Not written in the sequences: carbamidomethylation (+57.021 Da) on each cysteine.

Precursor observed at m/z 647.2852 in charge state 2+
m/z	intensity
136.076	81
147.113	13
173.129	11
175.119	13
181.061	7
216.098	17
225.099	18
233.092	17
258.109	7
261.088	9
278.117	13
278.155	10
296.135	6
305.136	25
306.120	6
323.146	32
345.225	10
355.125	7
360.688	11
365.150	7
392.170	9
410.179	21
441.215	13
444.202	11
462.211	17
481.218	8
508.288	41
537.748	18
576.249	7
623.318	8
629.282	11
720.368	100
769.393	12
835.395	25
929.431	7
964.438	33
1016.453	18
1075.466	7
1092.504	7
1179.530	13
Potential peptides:
#1 YNSCTNIYMK (confidence 0.99)
PTMs: only the fixed ones; Monoisotopic mass: 1292.5529 Da; Precursor mass error: +2.2 ppm; Matched intensity: 26%; Bond coverage: 6 of 9; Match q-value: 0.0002; Measured neutral mass: 1292.556 Da
Peak annotations: 136.076 -> Y immonium, 147.113 -> y1, 261.088 -> b2-NH3, 278.117 -> b2, 278.155 -> y2, 365.150 -> b3, 441.215 -> y3, 769.393 -> y6, 929.431 -> y7, 1016.453 -> y8
Probably co-isolated: LSQEDPDYGIR (2+), giving 175.119 -> y1, 345.225 -> y3, 508.288 -> y4, 623.318 -> y5, 720.368 -> y6, 835.395 -> y7, 964.438 -> y8, 1092.504 -> y9, 1179.530 -> y10

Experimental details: Experimental condition: organism: Plasmodium falciparum; strain: NF54; extract: streptavidin pull-down of biotinylated proteins; method: nanoLC-MS/MS Orbitrap Exploris 480 DDA positive mode. Digestion enzyme: trypsin. Fragmentation technique: HCD.